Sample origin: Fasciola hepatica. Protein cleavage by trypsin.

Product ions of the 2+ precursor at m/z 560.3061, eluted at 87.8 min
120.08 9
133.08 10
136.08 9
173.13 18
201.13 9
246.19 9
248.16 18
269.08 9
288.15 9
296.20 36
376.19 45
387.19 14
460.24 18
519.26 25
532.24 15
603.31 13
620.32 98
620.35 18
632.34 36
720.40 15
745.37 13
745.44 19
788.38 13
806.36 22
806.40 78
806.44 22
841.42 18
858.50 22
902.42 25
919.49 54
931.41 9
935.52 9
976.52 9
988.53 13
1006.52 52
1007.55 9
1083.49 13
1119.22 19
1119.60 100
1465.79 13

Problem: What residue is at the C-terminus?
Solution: That is lysine (K).

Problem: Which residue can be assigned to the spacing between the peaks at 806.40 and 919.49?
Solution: Between the peaks lies a gap of 113.09, matching leucine or isoleucine (L/I), for which the residue mass is 113.08.

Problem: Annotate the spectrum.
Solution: 248.16 y2, 620.32 y6, 806.40 y7, 919.49 y8, 460.24 y8 2+, 1006.52 y9, 988.53 y9-H2O, 296.20 b3-H2O, 173.13 a2, 1119.60 parent, 387.19 int. GDIT

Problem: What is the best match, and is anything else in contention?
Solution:
- ISLWSGDITK [0.99]

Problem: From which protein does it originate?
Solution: Hismacro and sec14 domain-containing-containing protein (D915_009418, A0A4E0RWV0), residues 53 to 62.

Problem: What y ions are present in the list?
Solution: y2, y6, y7, y8 and y9.

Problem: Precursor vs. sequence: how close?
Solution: The theoretical value, m/z 560.3059, yields a relative error of +0.4 ppm.

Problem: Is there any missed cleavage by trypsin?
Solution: Missed sites: 0.